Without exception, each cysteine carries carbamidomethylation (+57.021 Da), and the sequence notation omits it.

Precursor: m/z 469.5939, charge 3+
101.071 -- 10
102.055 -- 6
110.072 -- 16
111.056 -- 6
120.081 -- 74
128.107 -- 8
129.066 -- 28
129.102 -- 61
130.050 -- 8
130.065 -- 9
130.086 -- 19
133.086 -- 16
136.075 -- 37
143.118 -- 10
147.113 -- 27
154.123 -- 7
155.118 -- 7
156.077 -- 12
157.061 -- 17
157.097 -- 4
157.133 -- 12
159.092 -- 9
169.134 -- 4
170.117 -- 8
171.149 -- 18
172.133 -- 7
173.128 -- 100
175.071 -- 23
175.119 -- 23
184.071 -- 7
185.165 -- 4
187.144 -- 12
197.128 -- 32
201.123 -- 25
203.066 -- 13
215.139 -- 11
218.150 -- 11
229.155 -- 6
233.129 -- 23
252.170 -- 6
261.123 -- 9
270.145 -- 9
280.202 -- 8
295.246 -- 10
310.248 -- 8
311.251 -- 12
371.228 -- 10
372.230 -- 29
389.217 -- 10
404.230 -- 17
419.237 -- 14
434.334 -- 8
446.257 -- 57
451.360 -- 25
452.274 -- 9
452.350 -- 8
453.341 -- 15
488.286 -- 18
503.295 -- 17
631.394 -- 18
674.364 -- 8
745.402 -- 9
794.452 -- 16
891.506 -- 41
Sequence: N(deam)SITVPYKVWAK (very high, 99%)
Elemental formula: C67H103N15O18
Precursor mass error: -0.5 ppm
Intensity explained: 39%
Protein: Transcriptional activator protein Pur-alpha (PURA, Q00577)
Protein's organism: Homo sapiens
Measured neutral mass: 1405.760 Da
Peak identities: {"y1-H2O": 129.102, "y1-NH3": 130.086, "imm. Y": 136.075, "y1": 147.113, "imm. W": 159.092, "a2": 175.071, "y2-NH3": 201.123, "b2": 203.066, "y2": 218.150, "y6-NH3^2+": 389.217, "y3": 404.230, "y7^2+": 446.257, "internal VPYK": 488.286, "y4": 503.295, "y5": 631.394, "internal PYKVW": 674.364, "internal PYKVWA": 745.402, "y6": 794.452, "y7": 891.506}

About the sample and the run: organism=Homo sapiens. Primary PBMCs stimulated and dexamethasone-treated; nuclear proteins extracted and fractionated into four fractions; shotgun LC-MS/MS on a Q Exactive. Sample conditions: material: peripheral blood mononuclear cells; treatment: inflammatory stimulation plus dexamethasone; extract: nuclear proteins; method: Q Exactive LC-MS/MS. Protease for the digest: trypsin. Frag. method: HCD.